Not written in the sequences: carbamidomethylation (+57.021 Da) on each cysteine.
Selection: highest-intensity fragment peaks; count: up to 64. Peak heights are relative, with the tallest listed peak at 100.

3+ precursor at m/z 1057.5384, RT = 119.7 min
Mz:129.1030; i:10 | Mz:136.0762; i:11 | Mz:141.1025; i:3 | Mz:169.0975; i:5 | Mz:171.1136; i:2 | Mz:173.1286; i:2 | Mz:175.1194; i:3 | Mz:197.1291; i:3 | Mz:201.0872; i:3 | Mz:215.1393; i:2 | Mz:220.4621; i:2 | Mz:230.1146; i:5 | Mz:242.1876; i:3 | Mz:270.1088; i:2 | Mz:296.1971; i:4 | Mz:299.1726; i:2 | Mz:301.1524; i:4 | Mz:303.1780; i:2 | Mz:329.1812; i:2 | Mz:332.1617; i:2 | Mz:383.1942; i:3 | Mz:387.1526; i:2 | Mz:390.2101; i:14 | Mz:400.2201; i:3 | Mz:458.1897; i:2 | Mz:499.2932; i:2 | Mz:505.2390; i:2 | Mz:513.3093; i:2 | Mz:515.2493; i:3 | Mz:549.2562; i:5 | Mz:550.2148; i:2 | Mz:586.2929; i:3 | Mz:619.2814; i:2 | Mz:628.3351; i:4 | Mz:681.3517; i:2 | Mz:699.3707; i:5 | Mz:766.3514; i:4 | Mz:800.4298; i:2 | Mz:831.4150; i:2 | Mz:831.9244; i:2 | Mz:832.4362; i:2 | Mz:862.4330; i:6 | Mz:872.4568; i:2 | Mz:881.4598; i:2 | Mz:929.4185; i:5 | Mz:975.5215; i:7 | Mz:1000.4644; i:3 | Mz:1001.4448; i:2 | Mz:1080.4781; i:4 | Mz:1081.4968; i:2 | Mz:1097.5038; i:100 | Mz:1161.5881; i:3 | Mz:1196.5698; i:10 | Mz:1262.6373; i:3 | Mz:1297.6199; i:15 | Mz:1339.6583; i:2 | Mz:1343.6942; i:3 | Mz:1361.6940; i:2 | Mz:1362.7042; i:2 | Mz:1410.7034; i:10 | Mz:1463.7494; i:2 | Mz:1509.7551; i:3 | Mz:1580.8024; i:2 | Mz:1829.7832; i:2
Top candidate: IKADAEAYLGETVTQAVITVPAYFNDSQR
ID confidence: 0.99
Other contenders: n/a
Error: +0.1 ppm; Share of listed intensity explained: 86%; Cleavages seen: 23 of 28; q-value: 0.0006; Observed mass: 3169.593 Da
Marked peaks:
Mz:129.1030; i:10; assignment:none | Mz:136.0762; i:11; assignment:immonium Y | Mz:141.1025; i:3; assignment:int(PA-CO) | Mz:169.0975; i:5; assignment:int(PA) | Mz:171.1136; i:2; assignment:int(LG) | Mz:173.1286; i:2; assignment:none | Mz:175.1194; i:3; assignment:y1 | Mz:197.1291; i:3; assignment:int(VP) | Mz:201.0872; i:3; assignment:int(AE) | Mz:215.1393; i:2; assignment:int(IT) | Mz:220.4621; i:2; assignment:none | Mz:230.1146; i:5; assignment:int(TQ) | Mz:242.1876; i:3; assignment:b2 | Mz:270.1088; i:2; assignment:none | Mz:296.1971; i:4; assignment:b3-NH3 | Mz:299.1726; i:2; assignment:int(QAV) | Mz:301.1524; i:4; assignment:int(TQA) | Mz:303.1780; i:2; assignment:y2 | Mz:329.1812; i:2; assignment:int(VTQ) | Mz:332.1617; i:2; assignment:int(PAY) | Mz:383.1942; i:3; assignment:none | Mz:387.1526; i:2; assignment:int(ADAE) | Mz:390.2101; i:14; assignment:y3 | Mz:400.2201; i:3; assignment:int(VTQA) | Mz:458.1897; i:2; assignment:none | Mz:499.2932; i:2; assignment:b5 | Mz:505.2390; i:2; assignment:y4 | Mz:513.3093; i:2; assignment:none | Mz:515.2493; i:3; assignment:none | Mz:549.2562; i:5; assignment:y9^2 | Mz:550.2148; i:2; assignment:none | Mz:586.2929; i:3; assignment:none | Mz:619.2814; i:2; assignment:y5 | Mz:628.3351; i:4; assignment:b6 | Mz:681.3517; i:2; assignment:b13^2 | Mz:699.3707; i:5; assignment:b7 | Mz:766.3514; i:4; assignment:y6 | Mz:800.4298; i:2; assignment:none | Mz:831.4150; i:2; assignment:b16^2 | Mz:831.9244; i:2; assignment:none | Mz:832.4362; i:2; assignment:none | Mz:862.4330; i:6; assignment:b8 | Mz:872.4568; i:2; assignment:b17-NH3^2 | Mz:881.4598; i:2; assignment:none | Mz:929.4185; i:5; assignment:y7 | Mz:975.5215; i:7; assignment:b9 | Mz:1000.4644; i:3; assignment:y8 | Mz:1001.4448; i:2; assignment:none | Mz:1080.4781; i:4; assignment:y9-NH3 | Mz:1081.4968; i:2; assignment:none | Mz:1097.5038; i:100; assignment:y9 | Mz:1161.5881; i:3; assignment:b11 | Mz:1196.5698; i:10; assignment:y10 | Mz:1262.6373; i:3; assignment:b12 | Mz:1297.6199; i:15; assignment:y11 | Mz:1339.6583; i:2; assignment:none | Mz:1343.6942; i:3; assignment:b13-H2O | Mz:1361.6940; i:2; assignment:b13 | Mz:1362.7042; i:2; assignment:b13 M+1 | Mz:1410.7034; i:10; assignment:y12 | Mz:1463.7494; i:2; assignment:none | Mz:1509.7551; i:3; assignment:y13 | Mz:1580.8024; i:2; assignment:y14 | Mz:1829.7832; i:2; assignment:none

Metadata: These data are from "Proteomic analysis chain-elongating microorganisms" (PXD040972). Sample details: organism: Clostridium kluyveri-dominated enrichment culture; material: cell pellet; medium: mineral medium. Enzymatic digestion was performed using trypsin. Setup: Q Exactive, HCD.